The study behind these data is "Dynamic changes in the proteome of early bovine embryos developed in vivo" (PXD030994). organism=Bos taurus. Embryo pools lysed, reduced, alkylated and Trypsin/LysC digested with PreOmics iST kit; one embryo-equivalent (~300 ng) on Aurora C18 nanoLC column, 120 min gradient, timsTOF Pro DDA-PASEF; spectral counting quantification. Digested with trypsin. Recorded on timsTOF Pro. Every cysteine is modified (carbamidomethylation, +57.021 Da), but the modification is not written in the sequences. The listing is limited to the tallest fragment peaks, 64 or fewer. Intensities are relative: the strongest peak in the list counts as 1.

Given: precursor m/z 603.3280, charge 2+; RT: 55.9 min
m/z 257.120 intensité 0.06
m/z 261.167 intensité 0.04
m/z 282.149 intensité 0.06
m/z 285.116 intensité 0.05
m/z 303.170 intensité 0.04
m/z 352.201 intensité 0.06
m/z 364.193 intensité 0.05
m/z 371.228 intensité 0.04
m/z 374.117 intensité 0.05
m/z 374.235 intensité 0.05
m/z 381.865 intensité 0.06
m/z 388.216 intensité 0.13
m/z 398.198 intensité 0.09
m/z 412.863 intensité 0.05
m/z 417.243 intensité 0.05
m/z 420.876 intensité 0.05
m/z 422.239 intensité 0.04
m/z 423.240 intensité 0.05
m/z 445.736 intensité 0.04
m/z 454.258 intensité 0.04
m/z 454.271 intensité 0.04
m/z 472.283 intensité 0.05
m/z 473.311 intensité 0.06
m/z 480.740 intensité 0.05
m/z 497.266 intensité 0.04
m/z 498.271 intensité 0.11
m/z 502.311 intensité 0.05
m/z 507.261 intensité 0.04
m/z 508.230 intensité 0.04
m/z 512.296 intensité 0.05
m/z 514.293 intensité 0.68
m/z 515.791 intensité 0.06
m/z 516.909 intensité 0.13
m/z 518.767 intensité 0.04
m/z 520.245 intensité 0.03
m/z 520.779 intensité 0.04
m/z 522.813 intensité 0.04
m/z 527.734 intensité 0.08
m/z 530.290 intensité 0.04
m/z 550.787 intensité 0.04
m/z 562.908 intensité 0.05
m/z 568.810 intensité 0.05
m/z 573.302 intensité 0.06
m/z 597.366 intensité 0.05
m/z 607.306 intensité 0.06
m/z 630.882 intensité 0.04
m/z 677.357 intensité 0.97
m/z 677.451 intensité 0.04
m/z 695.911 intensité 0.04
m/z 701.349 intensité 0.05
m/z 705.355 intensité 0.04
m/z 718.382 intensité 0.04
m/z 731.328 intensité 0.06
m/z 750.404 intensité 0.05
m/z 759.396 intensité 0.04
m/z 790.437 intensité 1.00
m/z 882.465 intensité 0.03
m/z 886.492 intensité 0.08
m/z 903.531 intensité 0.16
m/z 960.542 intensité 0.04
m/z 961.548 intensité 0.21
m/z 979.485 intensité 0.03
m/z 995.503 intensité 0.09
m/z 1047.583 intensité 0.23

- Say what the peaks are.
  {"417.243": "y3 +LER", "514.293": "y4 +P", "677.357": "y5 +Y", "790.437": "y6 +L", "903.531": "y7 +L", "960.542": "y8 +G", "1047.583": "y9 +S", "497.266": "y4-17", "886.492": "y7-17", "285.116": "b4-18", "398.198": "b5-18", "371.228": "internal SGLL"}

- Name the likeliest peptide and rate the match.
  ASSGLLYPLER
Posterior probability: 99%

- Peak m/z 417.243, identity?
  m/z 417.243 is due to y3, that is, the last 3 residues (LER), charge 1+.